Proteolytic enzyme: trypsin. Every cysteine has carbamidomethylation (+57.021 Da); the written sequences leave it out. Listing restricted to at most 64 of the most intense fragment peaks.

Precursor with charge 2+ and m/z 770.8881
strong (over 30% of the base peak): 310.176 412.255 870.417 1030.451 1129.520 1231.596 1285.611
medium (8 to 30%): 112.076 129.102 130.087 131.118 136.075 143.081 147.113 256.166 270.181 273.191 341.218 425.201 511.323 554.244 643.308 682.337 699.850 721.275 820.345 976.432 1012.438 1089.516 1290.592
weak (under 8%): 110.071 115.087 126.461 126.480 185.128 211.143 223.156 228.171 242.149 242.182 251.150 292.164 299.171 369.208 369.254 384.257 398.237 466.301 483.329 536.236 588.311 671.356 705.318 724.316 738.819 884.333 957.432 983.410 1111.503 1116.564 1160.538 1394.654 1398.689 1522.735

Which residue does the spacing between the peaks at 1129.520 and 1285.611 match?
Difference 156.091, in line with lysine (K) with formylation (residue mass 156.090).

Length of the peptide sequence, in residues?
13 amino acid residues.

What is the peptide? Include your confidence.
AALK[+27.9949]VCTSKEDYK [good, 90%]

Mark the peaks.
[(115.09, "a2"), (129.10, "y1-18"), (130.09, "y1-17"), (136.08, "imm. Y"), (143.08, "b2"), (147.11, "y1"), (185.13, "int. AL"), (228.17, "a3"), (256.17, "b3"), (270.18, "int. LK[+27.9949]"), (292.16, "y2-18"), (310.18, "y2"), (341.22, "int. ALK[+27.9949]"), (384.26, "a4"), (412.26, "b4"), (425.20, "y3"), (483.33, "a5"), (511.32, "b5"), (536.24, "y4-18"), (554.24, "y4"), (643.31, "y10^2"), (671.36, "b6"), (682.34, "y5"), (699.85, "y11^2"), (870.42, "y7"), (1012.44, "y8-18"), (1030.45, "y8"), (1111.50, "y9-18"), (1116.56, "b10"), (1129.52, "y9"), (1231.60, "b11"), (1285.61, "y10"), (1394.65, "b12"), (1398.69, "y11")]

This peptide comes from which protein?
CFEM domain-containing protein (SMACR_09142, A0A8S8ZU62), residues 34 to 46.

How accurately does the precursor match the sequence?
From the calculated m/z, 770.8874, an error of +0.9 ppm follows.